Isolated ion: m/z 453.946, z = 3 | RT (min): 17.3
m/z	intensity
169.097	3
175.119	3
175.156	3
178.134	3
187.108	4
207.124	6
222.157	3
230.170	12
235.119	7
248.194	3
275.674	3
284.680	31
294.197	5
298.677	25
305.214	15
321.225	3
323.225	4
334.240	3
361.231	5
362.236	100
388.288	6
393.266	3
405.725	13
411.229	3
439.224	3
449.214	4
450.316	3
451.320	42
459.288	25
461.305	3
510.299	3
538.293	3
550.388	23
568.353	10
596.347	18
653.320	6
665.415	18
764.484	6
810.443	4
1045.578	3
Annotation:
y(1)+: 451.320
y(2)+: 550.388
y(3)+: 665.415
y(4)+: 764.484
b(1)+: 362.236
b(2)+: 459.288
b(3)+: 596.347
b(3)++: 298.677
b(5)+: 810.443
b(5)++: 405.725
a(1)+: 334.240
a(3)+: 568.353
internal PH-CO: 207.124
internal PH: 235.119
internal PHVD: 449.214
whole tag: 305.214
What it could be:
1) [+304.2071]-GPHVDVK[+304.2071] (99%)
Modified residues: a TMTpro tag on the N-terminus and a TMTpro tag on K7
Molecular formula: C49[13C]14H104N12[15N]4O16
Cleavages seen: 6 of 6
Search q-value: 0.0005

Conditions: The sample was prepared from Rattus norvegicus. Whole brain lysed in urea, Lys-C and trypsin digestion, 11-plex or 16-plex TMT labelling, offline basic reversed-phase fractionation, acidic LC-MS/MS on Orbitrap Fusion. Recorded for this sample: material: whole brain. Proteins were cut into peptides with trypsin. Acquisition details: instrument Orbitrap Fusion, fragmentation HCD.